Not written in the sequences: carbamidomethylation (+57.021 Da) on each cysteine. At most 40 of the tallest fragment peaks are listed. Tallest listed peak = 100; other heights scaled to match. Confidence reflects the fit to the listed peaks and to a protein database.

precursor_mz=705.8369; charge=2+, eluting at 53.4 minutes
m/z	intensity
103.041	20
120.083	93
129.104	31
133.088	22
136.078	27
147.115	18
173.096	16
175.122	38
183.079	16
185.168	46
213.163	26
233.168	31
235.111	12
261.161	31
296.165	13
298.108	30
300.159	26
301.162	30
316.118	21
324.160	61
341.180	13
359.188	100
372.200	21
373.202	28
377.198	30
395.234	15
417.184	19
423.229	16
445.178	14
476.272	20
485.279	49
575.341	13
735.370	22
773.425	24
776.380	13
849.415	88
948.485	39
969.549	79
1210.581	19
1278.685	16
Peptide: EADFVNCVVW(+15.99)R, good
Mods: oxidation on W10 | Bonds covered: 9 of 10 | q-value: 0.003 | Neutral mass: 1409.659 Da | Order not shown by the fragments: E1-A2
Identified fragments:
Imm-F 120.083
a2+ 173.096
y1+ 175.122
b2-H2O+ 183.079
b3-H2O+ 298.108
b3+ 316.118
y2-H2O+ 359.188
y2+ 377.198
b4-H2O+ 445.178
y3+ 476.272
y4+ 575.341
y5+ 735.370
y6+ 849.415
y7+ 948.485
y9+ 1210.581

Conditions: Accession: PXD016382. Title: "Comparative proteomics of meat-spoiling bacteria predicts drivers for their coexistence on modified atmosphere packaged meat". Recorded for this sample: material: bacterial cells; medium: meat simulation medium; time: exponential growth phase. Enzyme: trypsin. Measured on Q Exactive HF-X (HCD).